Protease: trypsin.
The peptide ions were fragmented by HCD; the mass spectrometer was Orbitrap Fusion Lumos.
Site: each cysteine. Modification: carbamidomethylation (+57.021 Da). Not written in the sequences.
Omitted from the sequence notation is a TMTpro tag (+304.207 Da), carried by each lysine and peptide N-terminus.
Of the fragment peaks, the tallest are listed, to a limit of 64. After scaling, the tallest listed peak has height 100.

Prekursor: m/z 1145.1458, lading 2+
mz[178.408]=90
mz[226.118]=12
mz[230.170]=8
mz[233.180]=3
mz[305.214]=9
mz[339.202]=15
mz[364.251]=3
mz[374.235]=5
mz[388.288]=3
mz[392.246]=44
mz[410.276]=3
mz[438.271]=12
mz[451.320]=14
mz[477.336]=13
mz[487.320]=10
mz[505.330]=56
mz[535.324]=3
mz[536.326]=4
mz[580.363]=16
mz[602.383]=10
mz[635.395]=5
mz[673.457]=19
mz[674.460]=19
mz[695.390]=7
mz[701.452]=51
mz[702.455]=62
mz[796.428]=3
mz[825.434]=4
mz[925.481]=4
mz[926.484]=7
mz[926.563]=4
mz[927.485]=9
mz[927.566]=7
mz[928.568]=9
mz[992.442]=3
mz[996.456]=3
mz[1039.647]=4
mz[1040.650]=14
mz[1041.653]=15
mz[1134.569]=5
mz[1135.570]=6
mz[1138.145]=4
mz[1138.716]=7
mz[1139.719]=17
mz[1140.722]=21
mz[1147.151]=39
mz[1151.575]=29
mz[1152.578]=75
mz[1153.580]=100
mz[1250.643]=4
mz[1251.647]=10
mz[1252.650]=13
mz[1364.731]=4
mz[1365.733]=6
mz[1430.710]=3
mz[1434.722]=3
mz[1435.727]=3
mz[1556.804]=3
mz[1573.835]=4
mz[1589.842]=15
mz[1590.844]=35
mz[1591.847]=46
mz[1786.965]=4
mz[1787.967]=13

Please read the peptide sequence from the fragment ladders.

The precursor sits at m/z 1145.1458 with charge 2+, so the neutral mass is 2288.277 Da.

y ions read from the C-terminal end; the starting point is water plus a proton (19.018):
y1 451.320: +432.302 = K(+304.21)
y2 580.363: +129.043 = E
y3 695.390: +115.027 = D
y5 925.481: +230.091 = possibly E + T, or M + V
y7 1151.575: +226.094 = possibly E + P
y8 1250.643: +99.068 = V
Gap from the last y ion to MH+: 1038.64 = residues not identified by this step

Beginning at a proton (1.007), read the b ions from the N-terminus:
b1 392.246: +391.239 = S with the terminal +304.21
b2 505.330: +113.084 = L/I
b3 602.383: +97.053 = P
b4 701.452: +99.069 = V
b6 926.563: +225.111 = possibly P + Q
b7 1039.647: +113.084 = L/I
b8 1138.716: +99.069 = V

What the steps support is SLPV[gap 225.111]LV[gap 226.094][gap 230.091]DEK; they leave the rest open. I and L are not distinguished.

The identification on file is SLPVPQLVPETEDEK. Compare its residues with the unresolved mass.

PQ weighs 225.111, for the gap of 225.111.
PE weighs 226.095, for the gap of 226.094.
TE weighs 230.090, for the gap of 230.091.
Peptide mass: 2288.276 Da (calculated).

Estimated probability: 99%
Peak annotations: intact tag (305.214), PQL internal (339.202), a(1) (364.251), b(1) (392.246), VPQL internal (438.271), y(1) (451.320), a(2) (477.336), b(2)-H2O (487.320), b(2) (505.330), PVPQL internal (535.324), y(2) (580.363), b(3) (602.383), a(4) (673.457), y(3) (695.390), b(4) (701.452), y(5) (925.481), b(6) (926.563), b(7) (1039.647), b(8) (1138.716), y(7) (1151.575), y(8) (1250.643)